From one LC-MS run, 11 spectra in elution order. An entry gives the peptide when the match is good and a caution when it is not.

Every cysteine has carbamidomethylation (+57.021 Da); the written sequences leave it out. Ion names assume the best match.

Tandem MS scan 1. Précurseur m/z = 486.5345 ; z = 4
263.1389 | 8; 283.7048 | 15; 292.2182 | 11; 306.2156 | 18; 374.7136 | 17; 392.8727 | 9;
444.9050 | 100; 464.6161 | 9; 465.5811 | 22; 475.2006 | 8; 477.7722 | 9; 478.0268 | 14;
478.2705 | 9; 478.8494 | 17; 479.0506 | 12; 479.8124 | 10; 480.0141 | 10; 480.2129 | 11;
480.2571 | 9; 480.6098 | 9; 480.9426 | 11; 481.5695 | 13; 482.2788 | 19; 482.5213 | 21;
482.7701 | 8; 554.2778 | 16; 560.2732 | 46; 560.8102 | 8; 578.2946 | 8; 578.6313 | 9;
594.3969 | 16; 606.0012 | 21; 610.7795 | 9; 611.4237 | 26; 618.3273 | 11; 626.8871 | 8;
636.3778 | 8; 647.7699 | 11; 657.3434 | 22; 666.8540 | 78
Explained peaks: 444.9050 [y(12)^3+], 666.8540 [y(12)^2+], 611.4237 [b(6)], 482.2788 [precursor-NH3^4+], 306.2156 [b(6)^2+], 594.3969 [b(6)-NH3], 618.3273 [y(11)^2+], 560.8102 [y(10)^2+]
Proposed sequence: KKIGALPDVEKSKDSKSL (prob. 60%)

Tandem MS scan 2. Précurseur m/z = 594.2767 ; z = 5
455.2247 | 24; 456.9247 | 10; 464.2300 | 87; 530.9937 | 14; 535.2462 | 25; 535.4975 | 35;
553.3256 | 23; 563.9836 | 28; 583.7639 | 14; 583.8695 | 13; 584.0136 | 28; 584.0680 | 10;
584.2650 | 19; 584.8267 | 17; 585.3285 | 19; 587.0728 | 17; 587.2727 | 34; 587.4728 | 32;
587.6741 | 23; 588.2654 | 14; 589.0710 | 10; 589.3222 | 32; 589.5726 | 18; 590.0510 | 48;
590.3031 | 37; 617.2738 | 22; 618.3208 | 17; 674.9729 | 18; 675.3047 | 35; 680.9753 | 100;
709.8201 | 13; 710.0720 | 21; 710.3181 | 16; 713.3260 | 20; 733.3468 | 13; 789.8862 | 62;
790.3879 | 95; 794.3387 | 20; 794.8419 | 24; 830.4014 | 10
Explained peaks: 680.9753 [b(18)^3+], 464.2300 [y(8)^2+], 455.2247 [y(8)-H2O^2+], 713.3260 [b(19)^3+], 618.3208 [y(5)], 733.3468 [y(6)], 830.4014 [y(7)]
Proposed sequence: QADIDRASHEHKDHGDVEPPDDSRQL (prob. 60%)

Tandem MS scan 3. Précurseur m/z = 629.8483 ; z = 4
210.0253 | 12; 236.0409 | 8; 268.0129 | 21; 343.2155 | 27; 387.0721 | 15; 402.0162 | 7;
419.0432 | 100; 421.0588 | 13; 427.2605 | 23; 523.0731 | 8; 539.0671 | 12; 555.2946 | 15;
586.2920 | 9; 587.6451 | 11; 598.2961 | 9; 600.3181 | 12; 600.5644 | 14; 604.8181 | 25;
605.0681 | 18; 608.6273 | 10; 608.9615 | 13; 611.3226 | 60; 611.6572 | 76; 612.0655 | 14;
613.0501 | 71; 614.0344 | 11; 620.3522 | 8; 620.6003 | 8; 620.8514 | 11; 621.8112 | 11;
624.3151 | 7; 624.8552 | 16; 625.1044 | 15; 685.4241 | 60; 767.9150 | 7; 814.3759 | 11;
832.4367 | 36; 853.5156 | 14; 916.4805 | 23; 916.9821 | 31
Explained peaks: 611.6572 [b(18)^3+ isotope], 611.3226 [b(18)^3+], 685.4241 [y(7)], 832.4367 [b(16)^2+], 916.9821 [b(18)^2+ isotope], 343.2155 [y(7)^2+], 427.2605 [y(9)^2+], 916.4805 [b(18)^2+], 555.2946 [b(16)^3+], 853.5156 [y(9)], 587.6451 [b(17)^3+], 767.9150 [b(15)^2+]
Proposed sequence: GAPKAAKAEEPKQVEEPAPAKVGTL (prob. 60%)

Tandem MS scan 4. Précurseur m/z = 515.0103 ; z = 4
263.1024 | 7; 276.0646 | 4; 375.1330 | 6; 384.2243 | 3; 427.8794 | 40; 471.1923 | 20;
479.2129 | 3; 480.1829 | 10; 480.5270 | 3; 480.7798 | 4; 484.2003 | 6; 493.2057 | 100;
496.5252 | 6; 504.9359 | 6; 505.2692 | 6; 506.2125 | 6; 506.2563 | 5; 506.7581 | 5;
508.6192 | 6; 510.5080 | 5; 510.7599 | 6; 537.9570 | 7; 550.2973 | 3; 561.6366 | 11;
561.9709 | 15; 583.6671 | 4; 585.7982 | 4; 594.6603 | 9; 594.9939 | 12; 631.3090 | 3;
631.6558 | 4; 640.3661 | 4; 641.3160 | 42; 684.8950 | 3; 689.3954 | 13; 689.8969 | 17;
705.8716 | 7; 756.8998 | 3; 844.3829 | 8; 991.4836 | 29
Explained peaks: 561.9709 [y(16)^3+ isotope], 594.9939 [y(17)^3+ isotope], 561.6366 [y(16)^3+], 594.6603 [y(17)^3+], 537.9570 [y(15)^3+], 505.2692 [y(14)^3+ isotope], 504.9359 [y(14)^3+], 510.7599 [precursor-H2O^4+ isotope], 375.1330 [b(3)], 510.5080 [precursor-H2O^4+], 276.0646 [b(2)], 756.8998 [y(14)^2+]
Proposed sequence: CDVAVASVEHTQRGGPVKF (prob. 90%)
Mods: only the fixed ones; Molecular formula: C88H141N27O28S; Bond coverage: 4 of 18

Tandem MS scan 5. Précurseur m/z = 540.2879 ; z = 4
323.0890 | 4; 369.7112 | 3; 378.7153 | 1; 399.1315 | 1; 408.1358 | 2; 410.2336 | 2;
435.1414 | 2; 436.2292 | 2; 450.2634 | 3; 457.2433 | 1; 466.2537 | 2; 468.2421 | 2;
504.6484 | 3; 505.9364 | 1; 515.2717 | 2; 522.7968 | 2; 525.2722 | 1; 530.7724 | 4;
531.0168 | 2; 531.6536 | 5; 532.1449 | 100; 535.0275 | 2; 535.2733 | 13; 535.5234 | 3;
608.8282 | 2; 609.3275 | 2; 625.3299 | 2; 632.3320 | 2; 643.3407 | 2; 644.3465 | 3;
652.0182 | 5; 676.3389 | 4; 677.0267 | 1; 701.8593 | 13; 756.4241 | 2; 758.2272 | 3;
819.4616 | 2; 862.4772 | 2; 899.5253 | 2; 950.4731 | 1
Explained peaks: 701.8593 [y(13)^2+], 652.0182 [b(19)^3+], 644.3465 [y(12)^2+], 369.7112 [b(7)-H2O^2+], 468.2421 [y(13)^3+], 643.3407 [b(6)], 436.2292 [b(8)^2+], 632.3320 [b(12)-H2O^2+], 625.3299 [b(6)-H2O], 609.3275 [y(11)^2+ isotope], 608.8282 [y(11)^2+], 756.4241 [b(7)], 378.7153 [b(7)^2+], 505.9364 [y(14)^3+]
Proposed sequence: KAVQESIDANKPPGAKGVYW (prob. 90%)
Mods: none; Molecular formula: C98H152N26O29; Bond coverage: 5 of 19

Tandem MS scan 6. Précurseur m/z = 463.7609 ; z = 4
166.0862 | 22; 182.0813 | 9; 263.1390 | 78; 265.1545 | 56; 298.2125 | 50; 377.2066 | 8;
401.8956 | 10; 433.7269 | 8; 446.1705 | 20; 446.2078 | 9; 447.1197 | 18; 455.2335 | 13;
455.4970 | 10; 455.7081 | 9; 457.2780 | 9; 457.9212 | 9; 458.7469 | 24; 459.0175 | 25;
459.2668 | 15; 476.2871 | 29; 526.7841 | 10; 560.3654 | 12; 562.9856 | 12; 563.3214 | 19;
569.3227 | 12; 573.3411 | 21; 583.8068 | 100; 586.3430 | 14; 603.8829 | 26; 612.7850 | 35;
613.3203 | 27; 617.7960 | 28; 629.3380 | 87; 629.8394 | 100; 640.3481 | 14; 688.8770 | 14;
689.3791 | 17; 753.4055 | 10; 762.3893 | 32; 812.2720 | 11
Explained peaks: 583.8068 [y(9)^2+], 476.2871 [b(4)], 166.0862 [y(1)], 573.3411 [b(5)], 563.3214 [b(14)^3+ isotope], 689.3791 [y(11)^2+ isotope], 688.8770 [y(11)^2+], 640.3481 [y(10)^2+], 562.9856 [b(14)^3+], 526.7841 [y(8)^2+], 457.2780 [b(8)^2+]
Proposed sequence: KAIYPLNLHERTHLF (prob. 90%)
Mods: none; Molecular formula: C87H134N24O21; Bond coverage: 6 of 14

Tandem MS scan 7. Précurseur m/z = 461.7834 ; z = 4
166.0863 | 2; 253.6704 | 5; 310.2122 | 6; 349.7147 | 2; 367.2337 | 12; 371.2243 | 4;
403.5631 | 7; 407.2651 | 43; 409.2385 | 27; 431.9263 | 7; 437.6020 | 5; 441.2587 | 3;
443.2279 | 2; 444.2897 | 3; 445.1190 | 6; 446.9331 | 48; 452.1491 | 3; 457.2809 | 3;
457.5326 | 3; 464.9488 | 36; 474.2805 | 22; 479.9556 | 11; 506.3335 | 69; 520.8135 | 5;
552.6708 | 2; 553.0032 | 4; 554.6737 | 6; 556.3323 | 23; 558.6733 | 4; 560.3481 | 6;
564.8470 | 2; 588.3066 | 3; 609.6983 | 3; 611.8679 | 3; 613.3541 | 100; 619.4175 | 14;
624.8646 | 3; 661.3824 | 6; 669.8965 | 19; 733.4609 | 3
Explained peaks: 613.3541 [b(12)^2+], 506.3335 [y(4)], 446.9331 [b(13)^3+], 407.2651 [y(3)], 409.2385 [b(12)^3+], 556.3323 [b(11)^2+], 669.8965 [b(13)^2+], 619.4175 [y(5)], 367.2337 [y(6)^2+], 479.9556 [b(14)^3+], 310.2122 [y(5)^2+], 560.3481 [b(16)^3+], 661.3824 [b(13)-NH3^2+], 253.6704 [y(4)^2+], 520.8135 [b(10)^2+], 371.2243 [b(11)^3+], 558.6733 [y(15)^3+], 457.2809 [precursor-H2O^4+], 733.4609 [y(6)], 457.5326 [precursor-H2O^4+ isotope], 166.0863 [y(1)]
Proposed sequence: VAIGQKRSTVANLVKLF (prob. 90%)
Mods: none; Molecular formula: C84H146N24O22; Bond coverage: 7 of 16

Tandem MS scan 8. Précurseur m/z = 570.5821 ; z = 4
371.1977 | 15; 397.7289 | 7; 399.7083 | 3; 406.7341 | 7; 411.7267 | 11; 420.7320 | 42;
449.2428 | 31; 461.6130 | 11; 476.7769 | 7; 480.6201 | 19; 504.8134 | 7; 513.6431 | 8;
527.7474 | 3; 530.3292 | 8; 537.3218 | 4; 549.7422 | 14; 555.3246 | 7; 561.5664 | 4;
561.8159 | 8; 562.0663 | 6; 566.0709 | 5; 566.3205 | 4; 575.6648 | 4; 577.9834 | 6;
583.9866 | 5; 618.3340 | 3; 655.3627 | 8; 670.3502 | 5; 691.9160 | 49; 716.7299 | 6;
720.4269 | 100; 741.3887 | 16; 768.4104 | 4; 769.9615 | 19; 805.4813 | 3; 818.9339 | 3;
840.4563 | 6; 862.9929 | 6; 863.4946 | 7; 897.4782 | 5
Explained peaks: 720.4269 [y(14)^2+], 691.9160 [y(13)^2+], 420.7320 [b(8)^2+], 449.2428 [b(9)^2+], 480.6201 [y(14)^3+], 769.9615 [y(15)^2+], 741.3887 [b(7)], 371.1977 [b(7)^2+], 461.6130 [y(13)^3+], 411.7267 [b(8)-H2O^2+], 513.6431 [y(15)^3+], 863.4946 [y(17)^2+ isotope], 555.3246 [b(5)], 840.4563 [b(8)], 862.9929 [y(17)^2+], 566.0709 [precursor-H2O^4+], 897.4782 [b(9)], 670.3502 [b(6)], 566.3205 [precursor-NH3^4+], 537.3218 [y(16)^3+], 575.6648 [y(17)^3+], 805.4813 [y(16)^2+]
Proposed sequence: AREVVDAVGPVVVEAAKKTVEL (prob. 90%)
Mods: none; Molecular formula: C101H175N27O32; Bond coverage: 5 of 21

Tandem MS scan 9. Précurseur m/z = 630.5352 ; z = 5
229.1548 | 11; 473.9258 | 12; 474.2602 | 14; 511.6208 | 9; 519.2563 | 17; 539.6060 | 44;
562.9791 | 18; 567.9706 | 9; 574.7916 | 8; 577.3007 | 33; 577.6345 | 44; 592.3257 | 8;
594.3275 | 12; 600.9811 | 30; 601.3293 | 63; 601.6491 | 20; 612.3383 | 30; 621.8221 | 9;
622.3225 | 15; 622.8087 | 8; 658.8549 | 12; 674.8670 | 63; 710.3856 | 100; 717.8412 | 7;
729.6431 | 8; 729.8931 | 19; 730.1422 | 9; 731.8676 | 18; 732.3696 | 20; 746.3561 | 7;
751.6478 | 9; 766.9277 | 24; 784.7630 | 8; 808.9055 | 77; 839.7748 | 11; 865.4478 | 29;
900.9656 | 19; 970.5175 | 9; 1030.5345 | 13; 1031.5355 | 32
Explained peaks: 710.3856 [y(13)^2+], 808.9055 [b(15)^2+], 674.8670 [y(12)^2+], 601.3293 [y(11)^2+], 539.6060 [b(15)^3+], 577.6345 [b(16)^3+ isotope], 577.3007 [b(16)^3+], 600.9811 [b(17)^3+], 865.4478 [b(16)^2+], 766.9277 [y(14)^2+], 732.3696 [b(13)^2+ isotope], 900.9656 [b(17)^2+], 731.8676 [b(13)^2+], 562.9791 [y(16)^3+], 519.2563 [y(4)], 474.2602 [y(13)^3+ isotope], 473.9258 [y(13)^3+], 839.7748 [b(24)^3+], 511.6208 [y(14)^3+], 592.3257 [y(11)-H2O^2+]
Proposed sequence: FSNAIRESVKSENPGIAFGEVGKVIGEKW (prob. 90%)
Mods: none; Molecular formula: C142H222N38O43; Bond coverage: 7 of 28

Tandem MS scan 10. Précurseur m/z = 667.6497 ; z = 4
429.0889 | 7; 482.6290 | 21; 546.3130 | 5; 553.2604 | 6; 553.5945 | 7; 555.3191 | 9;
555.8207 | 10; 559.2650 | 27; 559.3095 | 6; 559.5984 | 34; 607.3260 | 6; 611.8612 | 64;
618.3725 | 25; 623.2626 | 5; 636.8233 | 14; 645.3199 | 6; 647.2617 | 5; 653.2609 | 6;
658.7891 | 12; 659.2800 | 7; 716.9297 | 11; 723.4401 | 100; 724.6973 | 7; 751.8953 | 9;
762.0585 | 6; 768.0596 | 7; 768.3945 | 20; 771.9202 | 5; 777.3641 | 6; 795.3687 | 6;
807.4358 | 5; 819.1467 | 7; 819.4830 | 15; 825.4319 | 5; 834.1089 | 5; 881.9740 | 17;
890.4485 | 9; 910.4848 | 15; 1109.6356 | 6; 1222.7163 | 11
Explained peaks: 723.4401 [y(13)^2+], 611.8612 [b(12)^2+], 618.3725 [y(11)^2+], 482.6290 [y(13)^3+], 819.4830 [y(23)^3+ isotope], 716.9297 [b(14)^2+], 1222.7163 [b(12)], 555.8207 [b(11)^2+ isotope], 555.3191 [b(11)^2+], 819.1467 [y(23)^3+], 1109.6356 [b(11)], 546.3130 [b(11)-H2O^2+]
Proposed sequence: VLDVPRLSASALPLPPPEQLKVSKL (prob. 60%)

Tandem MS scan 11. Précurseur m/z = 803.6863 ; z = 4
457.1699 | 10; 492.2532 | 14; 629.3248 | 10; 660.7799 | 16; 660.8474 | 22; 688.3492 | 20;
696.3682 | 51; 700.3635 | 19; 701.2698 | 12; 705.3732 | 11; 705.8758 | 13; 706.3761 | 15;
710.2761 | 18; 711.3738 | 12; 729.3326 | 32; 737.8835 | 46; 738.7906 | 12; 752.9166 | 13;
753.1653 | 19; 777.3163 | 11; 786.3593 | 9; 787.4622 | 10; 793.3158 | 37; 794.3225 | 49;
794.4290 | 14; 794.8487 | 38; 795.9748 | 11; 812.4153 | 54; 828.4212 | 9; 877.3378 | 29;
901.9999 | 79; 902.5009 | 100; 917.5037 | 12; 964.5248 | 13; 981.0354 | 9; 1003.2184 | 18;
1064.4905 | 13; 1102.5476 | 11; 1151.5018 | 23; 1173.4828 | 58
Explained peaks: 902.5009 [y(18)^2+ isotope], 901.9999 [y(18)^2+], 700.3635 [b(9)], 629.3248 [b(8)], 828.4212 [b(11)], 981.0354 [y(20)^2+]
Proposed sequence: AATAAATAAGAPAAAISAPPQPGAPSLIGRLGSAVW (prob. 60%)

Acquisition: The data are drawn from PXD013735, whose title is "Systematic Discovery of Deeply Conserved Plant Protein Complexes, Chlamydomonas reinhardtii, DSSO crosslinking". Organism: Chlamydomonas reinhardtii. Co-fractionation and crosslinking mass spectrometry to discover conserved protein complexes in Chlamydomonas reinhardtii. A native cell extract was separated by size exclusion chromatography. Each fraction was crosslinked with DSSO and digested with trypsin or chymotrypsin, and each digest was run twice. Experimental condition: run type: fraction series; strain: UTEX 90; material: whole-cell native extract; treatment: DSSO crosslinking (0.5 mM, 1 hour); extract: size exclusion chromatography fraction of native extract; fraction: SEC fraction 14. The peptides come from proteins digested with chymotrypsin. Fragmentation: CID; instrument: Orbitrap Fusion Lumos.